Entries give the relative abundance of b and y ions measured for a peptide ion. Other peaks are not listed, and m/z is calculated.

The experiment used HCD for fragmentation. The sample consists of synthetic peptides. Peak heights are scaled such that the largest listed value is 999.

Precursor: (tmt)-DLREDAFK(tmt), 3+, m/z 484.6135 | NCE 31
{262.176, 30} "y2 2+"
{307.695, 80} "b3 2+"
{345.197, 509} "b1"
{372.216, 50} "b4 2+"
{376.276, 210} "y1"
{429.730, 869} "b5 2+"
{458.281, 40} "b2"
{465.248, 60} "b6 2+"
{497.780, 10} "y6 2+"
{523.344, 210} "y2"
{538.782, 30} "b7 2+"
{554.322, 999} "y7 2+"
{594.381, 440} "y3"
{709.408, 60} "y4"
{838.451, 50} "y5"
{858.452, 10} "b5"

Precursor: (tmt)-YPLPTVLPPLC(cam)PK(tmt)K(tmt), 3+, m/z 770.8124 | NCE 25
{376.276, 20} "y1"
{393.234, 440} "b1"
{415.797, 70} "y3 2+"
{495.812, 80} "y4 2+"
{600.881, 20} "y6 2+"
{603.370, 130} "b3"
{649.407, 999} "y7 2+"
{705.949, 100} "y8 2+"
{755.483, 20} "y9 2+"
{801.471, 40} "b5"
{830.586, 90} "y3"
{854.533, 200} "y11 2+"
{900.539, 130} "b6"
{911.075, 10} "y12 2+"
{959.602, 350} "y13 2+"
{968.081, 10} "b13 2+"
{990.617, 50} "y4"
{1013.623, 380} "b7"
{1103.701, 10} "y5"
{1200.754, 90} "y6"
{1297.807, 240} "y7"
{1320.813, 20} "b10"
{1410.891, 20} "y8"

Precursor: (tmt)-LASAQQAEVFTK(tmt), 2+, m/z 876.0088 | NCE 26
{343.254, 969} "b1"
{376.276, 719} "y1"
{414.291, 859} "b2"
{477.323, 649} "y2"
{501.323, 430} "b3"
{572.361, 589} "b4"
{624.392, 999} "y3"
{700.419, 579} "b5"
{723.460, 639} "y4"
{828.478, 569} "b6"
{852.503, 519} "y5"
{899.515, 450} "b7"
{923.540, 639} "y6"
{1028.557, 659} "b8"
{1051.599, 420} "y7"
{1127.626, 609} "b9"
{1179.657, 440} "y8"
{1250.694, 270} "y9"
{1274.694, 360} "b10"
{1337.726, 569} "y10"
{1375.742, 250} "b11"
{1408.763, 579} "y11"

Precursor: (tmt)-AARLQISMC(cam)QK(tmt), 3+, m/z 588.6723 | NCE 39
{264.676, 180} "b3 2+"
{301.207, 130} "b1"
{321.218, 90} "b4 2+"
{332.686, 100} "y3 2+"
{372.244, 130} "b2"
{376.276, 999} "y1"
{385.248, 200} "b5 2+"
{398.206, 40} "y4 2+"
{441.790, 70} "b6 2+"
{485.306, 160} "b7 2+"
{504.334, 380} "y2"
{528.346, 40} "b3"
{550.826, 90} "b8 2+"
{630.841, 110} "b9 2+"
{641.430, 80} "b4"
{664.365, 450} "y3"
{694.871, 110} "b10 2+"
{732.405, 90} "y10 2+"
{769.488, 50} "b5"
{795.405, 380} "y4"
{882.438, 360} "y5"
{969.604, 20} "b7"
{995.522, 80} "y6"
{1100.645, 70} "b8"
{1260.675, 30} "b9"

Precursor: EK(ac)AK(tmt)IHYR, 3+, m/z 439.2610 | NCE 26
{175.119, 130} "y1"
{238.124, 150} "y3 2+"
{294.666, 60} "y4 2+"
{300.155, 100} "b2"
{338.182, 220} "y2"
{364.729, 90} "b4 2+"
{371.193, 40} "b3"
{421.271, 40} "b5 2+"
{473.295, 330} "y5 2+"
{475.241, 390} "y3"
{489.800, 40} "b6 2+"
{508.814, 999} "y6 2+"
{571.332, 50} "b7 2+"
{588.325, 200} "y4"
{593.867, 110} "y7 2+"

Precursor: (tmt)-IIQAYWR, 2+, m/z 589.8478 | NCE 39
{175.119, 839} "y1"
{343.254, 639} "b1"
{361.198, 140} "y2"
{456.338, 500} "b2"
{524.262, 80} "y3"
{584.397, 939} "b3"
{595.299, 140} "y4"
{655.434, 999} "b4"
{723.357, 190} "y5"
{818.497, 400} "b5"
{836.441, 490} "y6"